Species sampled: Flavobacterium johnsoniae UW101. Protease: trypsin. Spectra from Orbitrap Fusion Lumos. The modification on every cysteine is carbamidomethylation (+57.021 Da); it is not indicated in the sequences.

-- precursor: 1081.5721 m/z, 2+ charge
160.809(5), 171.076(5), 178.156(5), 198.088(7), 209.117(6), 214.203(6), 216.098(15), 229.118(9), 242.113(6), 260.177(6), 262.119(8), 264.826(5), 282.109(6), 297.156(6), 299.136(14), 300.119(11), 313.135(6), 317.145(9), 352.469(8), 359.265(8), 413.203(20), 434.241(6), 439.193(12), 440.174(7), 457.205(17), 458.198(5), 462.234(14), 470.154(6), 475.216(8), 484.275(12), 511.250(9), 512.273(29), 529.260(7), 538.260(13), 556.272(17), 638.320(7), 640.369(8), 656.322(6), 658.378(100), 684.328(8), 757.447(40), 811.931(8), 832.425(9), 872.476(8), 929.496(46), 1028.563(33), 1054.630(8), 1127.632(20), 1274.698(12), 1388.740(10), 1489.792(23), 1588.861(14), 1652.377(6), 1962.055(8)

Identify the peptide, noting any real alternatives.
SATNTVVTNFVVGDVPSDLVK 0.99

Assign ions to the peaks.
658.378: y6, 929.496: y9, 757.447: y7, 1028.563: y10, 512.273: int(PSDLV), 1489.792: y14, 1127.632: y11, 413.203: int(PSDL), 556.272: b6-H2O, 457.205: b5-H2O, 216.098: int(TN), 299.136: int(TNT-H2O), 1588.861: y15, 462.234: int(VTNF), 1274.698: y12, 300.119: int(PSD), 1388.740: y13, 317.145: int(TNT), 229.118: int(DL), 359.265: y3, 475.216: b5, 640.369: y6-H2O, 872.476: y8, 262.119: int(NF), 198.088: int(TN-H2O), 282.109: int(PSD-H2O), 656.322: b7-NH3, 242.113: b3-H2O

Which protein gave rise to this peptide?
Hypothetical lipoprotein (Fjoh_0092, A5FNU6), residues 197 to 217.

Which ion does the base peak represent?
The signal at m/z 658.378 corresponds to y6, namely the last 6 residues (PSDLVK), charge 1+.

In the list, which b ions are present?
b5.